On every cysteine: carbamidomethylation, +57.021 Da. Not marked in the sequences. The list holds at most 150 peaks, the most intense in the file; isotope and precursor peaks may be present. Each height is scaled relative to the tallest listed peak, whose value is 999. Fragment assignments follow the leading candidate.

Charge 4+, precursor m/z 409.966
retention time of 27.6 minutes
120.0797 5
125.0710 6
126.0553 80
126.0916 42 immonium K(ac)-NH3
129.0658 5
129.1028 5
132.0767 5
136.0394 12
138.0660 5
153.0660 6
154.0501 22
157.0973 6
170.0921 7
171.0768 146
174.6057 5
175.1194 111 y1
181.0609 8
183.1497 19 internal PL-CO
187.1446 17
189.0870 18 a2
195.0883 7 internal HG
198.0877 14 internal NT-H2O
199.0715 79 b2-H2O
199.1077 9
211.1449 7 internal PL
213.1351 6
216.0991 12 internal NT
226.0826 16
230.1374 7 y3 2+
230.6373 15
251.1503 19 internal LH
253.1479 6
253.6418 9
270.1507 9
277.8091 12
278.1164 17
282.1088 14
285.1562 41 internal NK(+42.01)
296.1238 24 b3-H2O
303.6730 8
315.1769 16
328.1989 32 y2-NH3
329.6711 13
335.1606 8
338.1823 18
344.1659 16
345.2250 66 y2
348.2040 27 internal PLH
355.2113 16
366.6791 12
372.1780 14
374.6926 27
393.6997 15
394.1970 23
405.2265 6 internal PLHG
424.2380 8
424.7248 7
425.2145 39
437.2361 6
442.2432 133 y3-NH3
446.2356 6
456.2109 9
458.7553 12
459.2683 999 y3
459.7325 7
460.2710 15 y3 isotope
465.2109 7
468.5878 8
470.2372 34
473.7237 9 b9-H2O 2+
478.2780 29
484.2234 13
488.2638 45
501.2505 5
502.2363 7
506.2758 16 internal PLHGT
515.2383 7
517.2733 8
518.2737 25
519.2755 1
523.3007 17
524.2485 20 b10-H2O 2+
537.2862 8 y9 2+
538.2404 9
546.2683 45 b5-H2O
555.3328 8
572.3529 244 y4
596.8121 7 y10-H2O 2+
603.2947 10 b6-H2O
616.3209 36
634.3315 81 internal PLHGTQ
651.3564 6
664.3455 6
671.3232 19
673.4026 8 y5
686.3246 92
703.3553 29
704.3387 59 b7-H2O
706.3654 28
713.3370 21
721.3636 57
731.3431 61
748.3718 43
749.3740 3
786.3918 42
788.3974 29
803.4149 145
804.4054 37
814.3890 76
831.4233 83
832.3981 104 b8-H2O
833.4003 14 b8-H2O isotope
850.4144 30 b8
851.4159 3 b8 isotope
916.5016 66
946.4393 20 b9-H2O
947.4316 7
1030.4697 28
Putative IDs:
1. ESPLHGTQNTINK(+42.01)R - 40%
2. something else - 60%
Measured neutral mass: 1635.835 Da

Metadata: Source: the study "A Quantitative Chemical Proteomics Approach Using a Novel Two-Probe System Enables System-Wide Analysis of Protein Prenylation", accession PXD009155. Species listed for the study: Homo sapiens and Mus musculus. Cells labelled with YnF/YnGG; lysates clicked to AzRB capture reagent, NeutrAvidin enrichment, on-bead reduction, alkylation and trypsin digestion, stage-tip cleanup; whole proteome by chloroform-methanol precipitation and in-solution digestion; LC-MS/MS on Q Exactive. The proteins were cleaved with trypsin. The peptides were measured on Q Exactive.